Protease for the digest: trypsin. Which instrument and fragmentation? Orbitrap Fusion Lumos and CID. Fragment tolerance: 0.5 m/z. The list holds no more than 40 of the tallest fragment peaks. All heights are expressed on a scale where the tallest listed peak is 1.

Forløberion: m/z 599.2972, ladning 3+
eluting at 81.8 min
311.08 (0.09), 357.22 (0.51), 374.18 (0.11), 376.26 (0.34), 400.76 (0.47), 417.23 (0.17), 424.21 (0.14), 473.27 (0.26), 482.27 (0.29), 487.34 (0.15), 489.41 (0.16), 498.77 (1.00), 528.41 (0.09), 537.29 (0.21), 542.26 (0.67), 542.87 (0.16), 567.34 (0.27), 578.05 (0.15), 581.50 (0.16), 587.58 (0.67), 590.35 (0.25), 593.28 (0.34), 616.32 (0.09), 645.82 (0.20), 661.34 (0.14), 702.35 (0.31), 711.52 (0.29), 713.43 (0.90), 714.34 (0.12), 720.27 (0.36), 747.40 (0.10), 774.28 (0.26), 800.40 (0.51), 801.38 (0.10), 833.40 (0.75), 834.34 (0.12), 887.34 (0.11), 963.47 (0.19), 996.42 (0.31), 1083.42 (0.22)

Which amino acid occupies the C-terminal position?
R, arginine.

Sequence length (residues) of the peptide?
13 residues long.

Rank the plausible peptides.
(+229.16)-DEDMLYSPELAQR
Posterior probability: 0.99
Other candidates: none close

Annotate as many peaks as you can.
374.18,y_3
487.34,y_4
616.32,y_5
713.43,y_6
357.22,y_6²⁺
800.40,y_7
400.76,y_7²⁺
963.47,y_8
482.27,y_8²⁺
720.27,b_4
833.40,b_5
996.42,b_6
498.77,b_6²⁺
1083.42,b_7
542.26,b_7²⁺
747.40,b_11²⁺
473.27,y_8-H2O²⁺
593.28,precursor-H2O³⁺
714.34,y_6 iso1
801.38,y_7 iso1
834.34,b_5 iso1

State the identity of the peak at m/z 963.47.
The ion at m/z 963.47 is y_8, corresponding to the last 8 residues (YSPELAQR), charge 1+.

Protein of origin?
WW domain-binding protein 11 (WBP11, Q9Y2W2), residues 231 to 243.